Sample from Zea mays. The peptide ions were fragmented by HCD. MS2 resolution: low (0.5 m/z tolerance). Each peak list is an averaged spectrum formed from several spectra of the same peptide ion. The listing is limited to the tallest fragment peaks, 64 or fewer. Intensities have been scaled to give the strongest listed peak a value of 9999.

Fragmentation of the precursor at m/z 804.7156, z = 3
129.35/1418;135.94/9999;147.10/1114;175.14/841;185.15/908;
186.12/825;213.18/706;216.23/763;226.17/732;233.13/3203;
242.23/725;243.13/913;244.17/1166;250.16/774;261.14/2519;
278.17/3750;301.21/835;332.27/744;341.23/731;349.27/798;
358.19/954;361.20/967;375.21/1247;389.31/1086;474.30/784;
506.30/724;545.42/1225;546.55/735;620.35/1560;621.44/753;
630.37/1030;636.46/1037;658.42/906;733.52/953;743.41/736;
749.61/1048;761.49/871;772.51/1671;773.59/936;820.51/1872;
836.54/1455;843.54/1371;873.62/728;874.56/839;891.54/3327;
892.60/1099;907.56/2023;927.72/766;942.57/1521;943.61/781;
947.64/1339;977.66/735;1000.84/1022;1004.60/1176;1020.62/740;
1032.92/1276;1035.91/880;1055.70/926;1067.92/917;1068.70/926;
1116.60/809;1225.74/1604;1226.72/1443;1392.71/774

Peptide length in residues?
Number of residues: 21.

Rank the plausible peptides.
1. YNAGLM[+15.9949]FTHEDLIASLNMNNK (prob. 0.99)

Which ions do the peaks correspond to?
{"135.94": "imm(Y)", "147.10": "y1", "175.14": "b3^2", "243.13": "y2-18", "244.17": "y2-17", "250.16": "a2", "261.14": "y2 or b2-17", "278.17": "b2", "332.27": "b3-17", "349.27": "b3", "358.19": "y3-17", "375.21": "y3", "506.30": "y4", "620.35": "y5", "621.44": "y5 isotope", "733.52": "y6", "761.49": "b13^2", "820.51": "y7", "873.62": "y8-18", "891.54": "y8", "892.60": "y8 isotope", "947.64": "y16^2", "1004.60": "y9", "1032.92": "y18^2"}

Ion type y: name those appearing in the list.
y1, y3, y4, y5, y6, y7, y8, y9, y16 and y18.

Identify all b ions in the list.
b2, b3 and b13.